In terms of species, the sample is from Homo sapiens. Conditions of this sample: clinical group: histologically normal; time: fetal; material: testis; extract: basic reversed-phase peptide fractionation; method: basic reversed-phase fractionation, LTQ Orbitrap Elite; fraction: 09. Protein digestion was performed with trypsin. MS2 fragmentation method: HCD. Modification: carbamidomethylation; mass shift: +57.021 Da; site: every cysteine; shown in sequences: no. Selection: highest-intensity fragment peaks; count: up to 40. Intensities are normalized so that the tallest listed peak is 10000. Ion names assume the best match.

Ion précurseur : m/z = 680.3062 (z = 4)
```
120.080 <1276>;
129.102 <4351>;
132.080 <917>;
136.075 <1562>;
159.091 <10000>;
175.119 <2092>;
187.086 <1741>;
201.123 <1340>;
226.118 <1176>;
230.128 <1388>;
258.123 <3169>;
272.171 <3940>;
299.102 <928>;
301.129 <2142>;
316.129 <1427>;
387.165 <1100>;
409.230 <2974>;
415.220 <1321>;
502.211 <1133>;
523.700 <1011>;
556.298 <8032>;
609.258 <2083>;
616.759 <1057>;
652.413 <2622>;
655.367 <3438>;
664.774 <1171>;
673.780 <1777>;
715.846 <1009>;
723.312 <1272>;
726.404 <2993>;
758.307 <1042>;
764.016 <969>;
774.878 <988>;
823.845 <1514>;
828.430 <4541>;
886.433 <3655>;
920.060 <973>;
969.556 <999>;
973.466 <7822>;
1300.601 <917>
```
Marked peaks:
imm F: 120.080
imm Y: 136.075
imm W: 159.091
y(1): 175.119
y(2): 272.171
b(2): 301.129
WE internal: 316.129
y(3): 409.230
y(4): 556.298
y(5): 655.367
y(6): 726.404
b(12)-NH3++: 758.307
b(13)++: 823.845
y(7): 886.433
y(8): 973.466
Top hit: [+43.0058]-AWEVDTCRGHYNNVSCAVFHPR
Estimated probability: 99%
Mods: carbamylation on the N-terminus
Calculated monoisotopic mass: 2717.1976 Da
Cleavages seen: 10 of 21
Protein match: Coatomer subunit alpha (COPA, P53621)
Observed mass: 2717.196 Da
Stretches of unproven order: A1-W2, E3-N13